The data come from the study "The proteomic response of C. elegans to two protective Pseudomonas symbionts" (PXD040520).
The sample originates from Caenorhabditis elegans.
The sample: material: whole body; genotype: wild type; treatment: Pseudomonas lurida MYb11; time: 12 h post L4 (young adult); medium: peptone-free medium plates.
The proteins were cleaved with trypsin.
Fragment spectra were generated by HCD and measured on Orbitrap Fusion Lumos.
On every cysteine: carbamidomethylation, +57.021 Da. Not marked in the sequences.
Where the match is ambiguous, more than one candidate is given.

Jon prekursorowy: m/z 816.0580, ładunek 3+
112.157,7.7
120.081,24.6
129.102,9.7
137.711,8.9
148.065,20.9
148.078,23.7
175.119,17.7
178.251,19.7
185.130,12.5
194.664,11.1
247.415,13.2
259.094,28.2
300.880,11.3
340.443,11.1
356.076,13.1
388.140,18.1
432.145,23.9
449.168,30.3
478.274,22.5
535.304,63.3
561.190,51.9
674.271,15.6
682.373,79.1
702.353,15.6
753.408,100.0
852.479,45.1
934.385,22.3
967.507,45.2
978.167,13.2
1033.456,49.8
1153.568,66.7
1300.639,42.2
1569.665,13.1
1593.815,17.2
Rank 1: IAMETDDSAVLFGEDVAFGGVFR
Estimated probability: 99%
Modifications: none; Mass error: -0.0 ppm; Bond coverage: 12 of 22; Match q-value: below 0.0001; From protein: 2-oxoisovalerate dehydrogenase subunit beta, mitochondrial (bckd-1b, Q93619); Species: Caenorhabditis elegans; Measured neutral mass: 2445.152 Da; Residues the ladder does not order: I1-A2, M3-A9, G13-E14, G20-F22
What each peak is:
  175.119 y1
  478.274 y4
  535.304 y5
  682.373 y6
  753.408 y7
  852.479 y8
  967.507 y9
  1153.568 y11
  1300.639 y12
  185.130 b2
  934.385 b9
  1033.456 b10
  449.168 internal FGED
  120.081 imm F